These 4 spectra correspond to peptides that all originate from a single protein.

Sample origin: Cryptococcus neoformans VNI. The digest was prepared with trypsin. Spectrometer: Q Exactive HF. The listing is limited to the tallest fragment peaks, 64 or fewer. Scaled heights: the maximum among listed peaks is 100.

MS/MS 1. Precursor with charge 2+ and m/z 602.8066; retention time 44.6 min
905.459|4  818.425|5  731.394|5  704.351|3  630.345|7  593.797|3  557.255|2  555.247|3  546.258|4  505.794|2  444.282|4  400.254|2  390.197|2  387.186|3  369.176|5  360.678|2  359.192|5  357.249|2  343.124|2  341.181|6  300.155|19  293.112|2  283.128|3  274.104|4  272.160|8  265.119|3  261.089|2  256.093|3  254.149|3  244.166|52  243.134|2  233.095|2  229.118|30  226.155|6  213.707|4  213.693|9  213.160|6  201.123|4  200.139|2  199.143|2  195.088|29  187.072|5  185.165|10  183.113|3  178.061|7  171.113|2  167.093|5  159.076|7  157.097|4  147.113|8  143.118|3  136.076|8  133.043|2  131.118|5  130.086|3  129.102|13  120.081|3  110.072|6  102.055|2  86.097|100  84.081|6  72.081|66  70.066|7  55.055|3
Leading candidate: LDASSTGESIPK
Conf.: near certain, 99%
Also possible: none in contention
Explained peaks: 70.066 is immonium P, 84.081 is immonium K-NH3, 86.097 is immonium L/I, 102.055 is immonium E, 129.102 is y1-H2O, 130.086 is y1-NH3, 147.113 is y1, 159.076 is int AS, 187.072 is int DA, 201.123 is a2, 226.155 is y2-H2O, 229.118 is b2, 244.166 is y2, 256.093 is int DAS-H2O, 272.160 is a3, 274.104 is int DAS, 300.155 is b3, 357.249 is y3, 359.192 is a4, 369.176 is b4-H2O, 387.186 is b4, 444.282 is y4, 546.258 is y11²⁺, 557.255 is b6-H2O, 593.797 is precursor-H2O²⁺, 630.345 is y6, 731.394 is y7, 818.425 is y8, 905.459 is y9

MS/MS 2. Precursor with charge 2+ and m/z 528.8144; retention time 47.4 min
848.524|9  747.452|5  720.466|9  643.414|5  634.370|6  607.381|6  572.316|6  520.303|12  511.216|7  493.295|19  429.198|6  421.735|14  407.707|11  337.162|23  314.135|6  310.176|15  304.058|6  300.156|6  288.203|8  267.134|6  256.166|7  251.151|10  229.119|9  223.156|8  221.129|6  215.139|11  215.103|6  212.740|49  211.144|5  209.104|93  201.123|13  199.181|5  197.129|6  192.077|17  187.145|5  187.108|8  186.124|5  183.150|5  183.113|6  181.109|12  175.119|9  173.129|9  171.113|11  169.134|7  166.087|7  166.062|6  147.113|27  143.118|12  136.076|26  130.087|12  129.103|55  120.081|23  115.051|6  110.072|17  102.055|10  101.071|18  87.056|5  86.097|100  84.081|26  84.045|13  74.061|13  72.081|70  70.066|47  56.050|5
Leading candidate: AHQIIALYK
Conf.: near certain, 99%
Also possible: none in contention
Explained peaks: 84.045 is immonium Q-NH3, 84.081 is immonium K-NH3, 86.097 is immonium L/I, 101.071 is immonium Q, 110.072 is immonium H, 129.103 is y1-H2O, 130.087 is y1-NH3, 136.076 is immonium Y, 147.113 is y1, 181.109 is a2, 209.104 is b2, 310.176 is y2, 337.162 is b3, 493.295 is y8²⁺, 520.303 is precursor-NH3²⁺, 607.381 is y5, 634.370 is b6, 720.466 is y6, 747.452 is b7, 848.524 is y7

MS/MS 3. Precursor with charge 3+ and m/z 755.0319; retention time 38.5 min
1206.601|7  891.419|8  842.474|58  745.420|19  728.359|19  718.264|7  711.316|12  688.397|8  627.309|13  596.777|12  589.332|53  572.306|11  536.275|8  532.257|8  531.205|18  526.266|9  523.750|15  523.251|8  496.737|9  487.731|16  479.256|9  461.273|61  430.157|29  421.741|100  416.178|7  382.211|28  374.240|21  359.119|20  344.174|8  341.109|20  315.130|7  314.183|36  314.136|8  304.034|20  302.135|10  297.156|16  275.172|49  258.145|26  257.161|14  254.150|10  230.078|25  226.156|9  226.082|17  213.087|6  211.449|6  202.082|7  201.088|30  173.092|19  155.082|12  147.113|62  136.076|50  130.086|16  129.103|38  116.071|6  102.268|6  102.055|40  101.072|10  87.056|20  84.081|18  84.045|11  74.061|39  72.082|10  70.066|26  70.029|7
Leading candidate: KANPDTTYTAENDPGVQSVQK
Conf.: near certain, 99%
Also possible: none in contention
Explained peaks: 70.066 is immonium P, 72.082 is immonium V, 74.061 is y1²⁺, 84.045 is immonium E-H2O, 84.081 is immonium K-NH3, 87.056 is immonium N, 101.072 is immonium Q, 102.055 is immonium E, 129.103 is y1-H2O, 130.086 is y1-NH3, 136.076 is immonium Y, 147.113 is y1, 155.082 is int PG, 173.092 is int TA, 201.088 is int AE, 202.082 is int ND-CO, 213.087 is int PD, 230.078 is int ND, 254.150 is int PGV, 257.161 is y2-H2O, 258.145 is y2-NH3, 275.172 is y2, 297.156 is b3-NH3, 302.135 is int TAE, 314.136 is int PDT, 314.183 is b3, 315.130 is int AEN, 341.109 is int END-H2O, 359.119 is int END, 374.240 is y3, 382.211 is int PGVQ, 416.178 is int TAEN, 421.741 is y8²⁺, 430.157 is int AEND, 461.273 is y4, 479.256 is y9²⁺, 487.731 is b9-H2O²⁺, 496.737 is b9²⁺, 523.251 is b10-H2O²⁺, 523.750 is b10-NH3²⁺, 526.266 is b5, 532.257 is b10²⁺, 536.275 is y10²⁺, 572.306 is y5-NH3, 589.332 is y5, 596.777 is b11²⁺, 627.309 is b6, 688.397 is y6, 711.316 is b13²⁺, 728.359 is b7, 745.420 is y7, 842.474 is y8, 891.419 is b8

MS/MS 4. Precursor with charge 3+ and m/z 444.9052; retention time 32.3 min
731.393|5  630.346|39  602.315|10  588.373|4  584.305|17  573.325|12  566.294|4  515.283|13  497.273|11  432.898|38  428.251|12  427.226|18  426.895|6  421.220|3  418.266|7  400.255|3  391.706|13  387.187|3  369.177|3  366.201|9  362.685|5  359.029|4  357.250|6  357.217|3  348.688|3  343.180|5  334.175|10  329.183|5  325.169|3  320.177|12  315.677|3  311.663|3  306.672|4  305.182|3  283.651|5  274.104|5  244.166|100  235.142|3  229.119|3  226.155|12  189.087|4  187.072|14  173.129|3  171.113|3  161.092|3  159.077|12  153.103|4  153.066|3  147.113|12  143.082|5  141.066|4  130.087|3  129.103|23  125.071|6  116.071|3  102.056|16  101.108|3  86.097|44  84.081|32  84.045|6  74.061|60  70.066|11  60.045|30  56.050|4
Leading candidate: KLDASSTGESIPK
Conf.: near certain, 99%
Also possible: none in contention
Explained peaks: 60.045 is immonium S, 70.066 is immonium P, 74.061 is y1²⁺, 84.045 is immonium E-H2O, 84.081 is immonium K-NH3, 86.097 is immonium L/I, 101.108 is a1, 102.056 is immonium E, 129.103 is y1-H2O, 130.087 is y1-NH3, 141.066 is int AS-H2O, 147.113 is y1, 159.077 is int AS, 161.092 is int ST-CO, 187.072 is int DA, 189.087 is int ST, 226.155 is y2-H2O, 229.119 is int LD, 244.166 is y2, 274.104 is int DAS, 306.672 is y6-H2O²⁺, 315.677 is y6²⁺, 343.180 is b7-H2O²⁺, 357.217 is b3, 357.250 is y3, 366.201 is y7²⁺, 387.187 is int LDAS, 400.255 is a4, 428.251 is b4, 497.273 is b5-H2O, 515.283 is b5, 573.325 is y5, 584.305 is b6-H2O, 602.315 is b6, 630.346 is y6, 731.393 is y7

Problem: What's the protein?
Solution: Transaldolase (CNAG_01984, J9VV89).

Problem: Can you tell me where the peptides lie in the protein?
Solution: AHQIIALYK (113-121), KANPDTTYTAENDPGVQSVQK (189-209), KLDASSTGESIPK (263-275), LDASSTGESIPK (264-275).

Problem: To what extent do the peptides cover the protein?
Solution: Of 323 residues, they cover 43 (13%).